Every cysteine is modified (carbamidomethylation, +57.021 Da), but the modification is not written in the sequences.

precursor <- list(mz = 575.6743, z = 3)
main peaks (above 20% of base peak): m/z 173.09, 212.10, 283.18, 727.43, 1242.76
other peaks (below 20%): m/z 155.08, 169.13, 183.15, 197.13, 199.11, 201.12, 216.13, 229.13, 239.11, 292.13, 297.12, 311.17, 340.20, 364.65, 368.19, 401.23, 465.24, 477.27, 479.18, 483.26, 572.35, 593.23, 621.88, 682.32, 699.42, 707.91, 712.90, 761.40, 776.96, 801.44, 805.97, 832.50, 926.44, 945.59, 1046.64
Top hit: GVKKKAGYITPVPGGVGP (90%)
Calculated monoisotopic mass: 1723.9985 Da; Error: +1.5 ppm; Matched intensity: 68%; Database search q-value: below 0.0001; Protein match: Bifunctional methylenetetrahydrofolate dehydrogenase/cyclohydrolase, mitochondrial (Mthfd2, P18155); Residues: 297-314; Protein's organism: Mus musculus; Observed mass: 1724.001 Da
Marked peaks: {"y2-H2O": 155.08, "int. PV-CO": 169.13, "y2": 173.09, "int. PV": 197.13, "int. TP": 199.11, "int. PGG": 212.10, "int. AGY": 292.13, "y4-H2O": 311.17, "int. PGGVG": 368.19, "y6": 483.26, "b11^2": 572.35, "b12^2": 621.88, "b15^2": 727.43, "b16^2": 776.96, "b8": 832.50, "b9": 945.59, "b10": 1046.64, "b12": 1242.76}

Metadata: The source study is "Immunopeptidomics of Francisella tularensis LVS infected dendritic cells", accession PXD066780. Which protease was used? None; the peptides were measured undigested. Spectrometer: Q Exactive.